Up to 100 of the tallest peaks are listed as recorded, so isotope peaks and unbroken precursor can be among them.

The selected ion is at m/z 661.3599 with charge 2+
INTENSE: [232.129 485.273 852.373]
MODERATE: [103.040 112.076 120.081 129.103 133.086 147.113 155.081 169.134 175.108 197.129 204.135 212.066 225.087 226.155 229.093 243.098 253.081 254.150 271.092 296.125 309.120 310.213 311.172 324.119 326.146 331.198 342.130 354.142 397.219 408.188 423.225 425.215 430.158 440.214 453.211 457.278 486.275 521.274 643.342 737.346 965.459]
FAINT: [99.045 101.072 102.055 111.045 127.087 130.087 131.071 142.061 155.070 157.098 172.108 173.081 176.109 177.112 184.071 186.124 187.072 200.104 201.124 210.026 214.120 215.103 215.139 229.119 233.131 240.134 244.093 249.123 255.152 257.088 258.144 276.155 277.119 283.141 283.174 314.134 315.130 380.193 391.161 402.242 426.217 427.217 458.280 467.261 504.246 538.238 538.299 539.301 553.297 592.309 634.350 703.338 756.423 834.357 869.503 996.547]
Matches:
  NNPVLIGEPGVGK(fo) (prob. 0.25)
Observed mass: 1320.705 Da
Identified fragments:
E immonium: 102.055
y1-H2O: 157.098
y1: 175.108
y1 isotope: 176.109
b2-NH3: 212.066
y2-H2O: 214.120
y2-NH3: 215.103
b2: 229.093
y2: 232.129
y2 isotope: 233.131
internal PGV: 254.150
internal PGV isotope: 255.152
b3-NH3: 309.120
internal PVL: 310.213
internal NPV: 311.172
b3: 326.146
y3: 331.198
a4: 397.219
b4-NH3: 408.188
b4: 425.215
b4 isotope: 426.217
y5: 485.273
y5 isotope: 486.275
b5-NH3: 521.274
b5: 538.299
b5 isotope: 539.301
b6-NH3: 634.350

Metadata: organism=Mycolicibacterium smegmatis MC2 155. Conditions of this sample: strain: MC2155; treatment: anti-FLAG co-immunoprecipitation. Peptides were produced with trypsin as the protease. Instrument: Q Exactive.